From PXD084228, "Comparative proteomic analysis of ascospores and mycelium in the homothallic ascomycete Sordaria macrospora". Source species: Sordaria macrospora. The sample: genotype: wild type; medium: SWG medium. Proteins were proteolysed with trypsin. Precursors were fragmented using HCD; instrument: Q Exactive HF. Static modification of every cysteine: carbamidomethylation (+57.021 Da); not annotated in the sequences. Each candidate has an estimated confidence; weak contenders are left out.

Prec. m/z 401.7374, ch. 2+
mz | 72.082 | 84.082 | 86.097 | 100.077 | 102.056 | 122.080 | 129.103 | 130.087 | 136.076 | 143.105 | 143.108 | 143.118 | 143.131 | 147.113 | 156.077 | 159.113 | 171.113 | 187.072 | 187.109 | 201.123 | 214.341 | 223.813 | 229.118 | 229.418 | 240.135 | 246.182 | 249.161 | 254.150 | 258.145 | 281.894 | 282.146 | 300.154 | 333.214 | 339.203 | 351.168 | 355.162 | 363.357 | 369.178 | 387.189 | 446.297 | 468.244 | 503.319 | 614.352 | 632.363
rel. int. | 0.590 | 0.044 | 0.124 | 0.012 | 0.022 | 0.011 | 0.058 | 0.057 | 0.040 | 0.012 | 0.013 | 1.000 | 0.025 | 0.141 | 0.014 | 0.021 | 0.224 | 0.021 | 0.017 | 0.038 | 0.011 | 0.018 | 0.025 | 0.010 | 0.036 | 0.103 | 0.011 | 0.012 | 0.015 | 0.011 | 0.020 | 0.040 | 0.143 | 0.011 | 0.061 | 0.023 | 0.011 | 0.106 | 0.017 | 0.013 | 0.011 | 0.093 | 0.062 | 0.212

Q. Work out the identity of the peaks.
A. y1 = 147.113, y2 = 246.182, y3 = 333.214, y4 = 446.297, y5 = 503.319, y6 = 632.363, b2 = 171.113, b3 = 300.154, y1-H2O = 129.103, y1-NH3 = 130.087, y6-H2O = 614.352, b3-H2O = 282.146, a2 = 143.118, internal SV-CO = 159.113, internal EG = 187.072, internal SV = 187.109, internal LS = 201.123, internal VE = 229.118, internal GLS-H2O = 240.135, internal GLS = 258.145, internal EGLS = 387.189, imm(V) = 72.082, imm(K-NH3) = 84.082, imm(L/I) = 86.097, imm(E) = 102.056

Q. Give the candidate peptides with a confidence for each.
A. AVEGLSVK
Conf.: very high
Competing matches: none

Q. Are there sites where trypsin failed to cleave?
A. None present.

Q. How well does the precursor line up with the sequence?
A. The m/z should be 401.7371 in theory, so the error is +0.8 ppm.